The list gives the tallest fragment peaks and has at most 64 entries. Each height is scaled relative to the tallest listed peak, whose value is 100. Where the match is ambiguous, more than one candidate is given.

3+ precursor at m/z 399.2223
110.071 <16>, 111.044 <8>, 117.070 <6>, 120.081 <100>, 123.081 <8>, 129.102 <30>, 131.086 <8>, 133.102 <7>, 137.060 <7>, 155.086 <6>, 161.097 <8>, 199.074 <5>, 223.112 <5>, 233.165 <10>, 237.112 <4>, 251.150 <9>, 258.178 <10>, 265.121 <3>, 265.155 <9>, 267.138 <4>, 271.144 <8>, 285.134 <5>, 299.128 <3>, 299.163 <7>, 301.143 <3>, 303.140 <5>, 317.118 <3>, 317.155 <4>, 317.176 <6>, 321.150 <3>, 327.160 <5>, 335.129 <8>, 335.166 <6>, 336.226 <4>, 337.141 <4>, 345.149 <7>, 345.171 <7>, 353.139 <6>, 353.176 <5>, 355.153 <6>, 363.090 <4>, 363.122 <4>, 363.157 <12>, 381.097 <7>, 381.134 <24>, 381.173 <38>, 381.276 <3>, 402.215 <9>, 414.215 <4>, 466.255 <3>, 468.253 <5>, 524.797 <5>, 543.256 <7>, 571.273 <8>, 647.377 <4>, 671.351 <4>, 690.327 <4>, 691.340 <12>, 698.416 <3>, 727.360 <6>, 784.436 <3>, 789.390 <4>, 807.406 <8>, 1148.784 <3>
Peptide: FLKEYLHFV
Probability correct: 0.99
Mods: none
Chemical formula: C61H86N12O13
Monoisotopic mass: 1194.6437 Da
Intensity explained: 33%
Cleavages seen: 5 of 8
Taxon: Homo sapiens
Ions assigned: 120.081 immonium F | 110.071 immonium H | 233.165 a2 | 402.215 y3 | 265.155 y2 | 807.406 y6 | 543.256 int. EYLH | 524.797 y8^2+ | 468.253 y7^2+ | 789.390 y6-18 | 414.215 int. YLH | 466.255 b7^2+

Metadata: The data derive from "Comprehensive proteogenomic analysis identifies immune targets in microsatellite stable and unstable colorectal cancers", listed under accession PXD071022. Origin (species): Homo sapiens. Sample details: material: primary tumor tissue (rectum); clinical group: rectum adenocarcinoma; extract: HLA class I peptides (W6/32 immunoprecipitation). The spectra come from peptides that were not subjected to protease digestion. Source instrument: Orbitrap Ascend.